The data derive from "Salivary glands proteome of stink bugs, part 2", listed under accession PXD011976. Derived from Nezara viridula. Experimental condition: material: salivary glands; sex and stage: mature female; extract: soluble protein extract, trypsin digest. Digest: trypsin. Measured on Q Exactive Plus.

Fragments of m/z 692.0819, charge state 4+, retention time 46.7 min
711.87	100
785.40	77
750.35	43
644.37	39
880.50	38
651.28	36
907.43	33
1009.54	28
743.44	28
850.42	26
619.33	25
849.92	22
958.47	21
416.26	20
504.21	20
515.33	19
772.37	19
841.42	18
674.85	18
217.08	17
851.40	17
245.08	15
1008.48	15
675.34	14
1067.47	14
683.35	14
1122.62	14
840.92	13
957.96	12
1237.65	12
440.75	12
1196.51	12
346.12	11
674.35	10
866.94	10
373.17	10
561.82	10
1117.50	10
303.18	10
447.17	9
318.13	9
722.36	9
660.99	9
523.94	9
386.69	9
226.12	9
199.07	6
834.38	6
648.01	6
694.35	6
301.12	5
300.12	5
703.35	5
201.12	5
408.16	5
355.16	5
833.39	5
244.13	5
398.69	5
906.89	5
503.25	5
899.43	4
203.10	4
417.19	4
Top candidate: DKEMFVTTDEFGQDLEHVEVLQR, 0.99
Modified residues: none
Elemental formula: C120H185N31O42S
Error: -1.1 ppm
Explained intensity: 86%
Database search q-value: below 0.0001
Protein: Spectrin alpha chain (NEZAVI_LOCUS11186, A0A9P0HHY6)
Residues: 170-192
Order not shown by the fragments: D1-K2, G12-Q13, Q22-R23
Peak assignments:
| m/z | ion |
|---|---|
| 711.87 | y12++ |
| 785.40 | y13++ |
| 750.35 | b6 |
| 644.37 | y5 |
| 880.50 | y7 |
| 651.28 | b5 |
| 907.43 | y15++ |
| 1009.54 | y8 |
| 743.44 | y6 |
| 850.42 | y14++ 13C |
| 619.33 | y10++ |
| 849.92 | y14++ |
| 958.47 | y16++ 13C |
| 416.26 | y3 |
| 504.21 | b4 |
| 515.33 | y4 |
| 841.42 | y14-H2O++ 13C |
| 674.85 | y11-NH3++ |
| 217.08 | TD internal |
| 245.08 | DE internal |
| 1008.48 | y17++ |
| 1067.47 | b9 |
| 1122.62 | y9 |
| 840.92 | y14-H2O++ |
| 957.96 | y16++ |
| 1237.65 | y10 |
| 440.75 | y7++ |
| 1196.51 | b10 |
| 346.12 | TDE internal |
| 674.35 | y11-H2O++ |
| 373.17 | b3 |
| 561.82 | y9++ |
| 303.18 | y2 |
| 447.17 | TTDE internal |
| 318.13 | TTD internal |
| 722.36 | a6 |
| 523.94 | y13+++ |
| 226.12 | b2-H2O |
| 199.07 | TD-H2O internal |
| 301.12 | GQD internal |
| 300.12 | TTD-H2O internal |
| 703.35 | y12-NH3++ |
| 201.12 | VT internal |
| 408.16 | EMF internal |
| 355.16 | b3-H2O |
| 833.39 | b7-H2O |
| 244.13 | b2 |
| 203.10 | TT internal |